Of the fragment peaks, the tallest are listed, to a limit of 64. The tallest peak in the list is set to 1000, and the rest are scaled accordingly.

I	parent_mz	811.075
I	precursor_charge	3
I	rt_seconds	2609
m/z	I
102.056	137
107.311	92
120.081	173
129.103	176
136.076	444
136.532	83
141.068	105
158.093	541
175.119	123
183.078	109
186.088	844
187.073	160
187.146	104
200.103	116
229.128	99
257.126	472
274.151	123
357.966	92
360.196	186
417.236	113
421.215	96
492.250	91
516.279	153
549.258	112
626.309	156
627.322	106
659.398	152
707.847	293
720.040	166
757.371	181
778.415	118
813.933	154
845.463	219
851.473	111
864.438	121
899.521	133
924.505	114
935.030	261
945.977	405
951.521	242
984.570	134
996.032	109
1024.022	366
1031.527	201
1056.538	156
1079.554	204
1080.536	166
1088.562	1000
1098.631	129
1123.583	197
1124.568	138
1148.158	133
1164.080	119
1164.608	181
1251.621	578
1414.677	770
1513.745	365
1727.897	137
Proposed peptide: NAAQGVYTLVYYGGEWGEKLGR
Confidence: almost certain
Modified residues: none
Monoisotopic mass: 2430.1968 Da
Backbone bonds with an ion: 13 of 21
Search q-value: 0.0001
Observed mass: 2430.203 Da
Order not shown by the fragments: N1-A2, G5-V6, G14-E15, W16-G21
Annotated peaks:
- y1, 175.119
- y7, 845.463
- y9, 1031.527
- y10, 1088.562
- y11, 1251.621
- y11 2+, 626.309
- y12, 1414.677
- y12 2+, 707.847
- y13, 1513.745
- y13 2+, 757.371
- y14 2+, 813.933
- y15, 1727.897
- y15 2+, 864.438
- y16 2+, 945.977
- y18 2+, 1024.022
- y20 2+, 1123.583
- b2, 186.088
- b3, 257.126
- y19-NH3 2+, 1079.554
- a2, 158.093
- a3, 229.128
- int(GE), 187.073
- int(AQ), 200.103
- Imm-E, 102.056
- Imm-Y, 136.076

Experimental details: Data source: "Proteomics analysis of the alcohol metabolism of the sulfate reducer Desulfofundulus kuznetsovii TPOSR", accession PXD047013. Sample species: Desulfofundulus sp. TPOSR. Experimental condition: strain: TPOSR (DSM 110707); genome: GCF_011393055.1; material: cells; treatment: lactate (20 mM) as electron donor; time: mid-exponential phase. The digestion used trypsin. Note that the data were acquired on Orbitrap Exploris 480 with HCD fragmentation.